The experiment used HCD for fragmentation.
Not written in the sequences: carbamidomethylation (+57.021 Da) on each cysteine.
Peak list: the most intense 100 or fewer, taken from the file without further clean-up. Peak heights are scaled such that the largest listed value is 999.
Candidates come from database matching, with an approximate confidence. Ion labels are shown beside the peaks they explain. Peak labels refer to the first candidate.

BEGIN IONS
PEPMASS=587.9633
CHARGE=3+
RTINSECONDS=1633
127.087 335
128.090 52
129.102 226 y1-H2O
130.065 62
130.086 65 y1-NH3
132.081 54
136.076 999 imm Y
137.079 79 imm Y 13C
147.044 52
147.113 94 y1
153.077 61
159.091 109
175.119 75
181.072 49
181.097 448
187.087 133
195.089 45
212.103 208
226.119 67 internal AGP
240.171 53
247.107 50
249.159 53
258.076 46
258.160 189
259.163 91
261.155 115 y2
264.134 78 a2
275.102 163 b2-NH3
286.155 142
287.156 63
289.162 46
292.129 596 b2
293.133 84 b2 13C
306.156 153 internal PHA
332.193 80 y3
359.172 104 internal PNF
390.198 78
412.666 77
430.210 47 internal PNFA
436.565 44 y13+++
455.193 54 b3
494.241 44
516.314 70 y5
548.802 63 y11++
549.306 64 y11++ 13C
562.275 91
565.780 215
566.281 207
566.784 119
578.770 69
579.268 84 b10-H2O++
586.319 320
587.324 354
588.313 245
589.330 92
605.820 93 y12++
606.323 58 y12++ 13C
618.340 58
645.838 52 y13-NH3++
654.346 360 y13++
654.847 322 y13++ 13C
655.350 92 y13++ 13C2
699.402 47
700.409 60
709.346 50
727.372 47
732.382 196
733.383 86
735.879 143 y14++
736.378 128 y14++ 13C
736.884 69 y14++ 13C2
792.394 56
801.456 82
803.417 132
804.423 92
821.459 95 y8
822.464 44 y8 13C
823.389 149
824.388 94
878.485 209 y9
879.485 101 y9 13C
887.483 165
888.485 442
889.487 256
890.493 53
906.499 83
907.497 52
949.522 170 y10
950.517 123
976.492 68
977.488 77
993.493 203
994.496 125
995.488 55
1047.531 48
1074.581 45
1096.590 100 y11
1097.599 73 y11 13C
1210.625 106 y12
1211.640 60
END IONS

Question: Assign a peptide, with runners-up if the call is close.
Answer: YQYPNFAGPHAALANK (very high)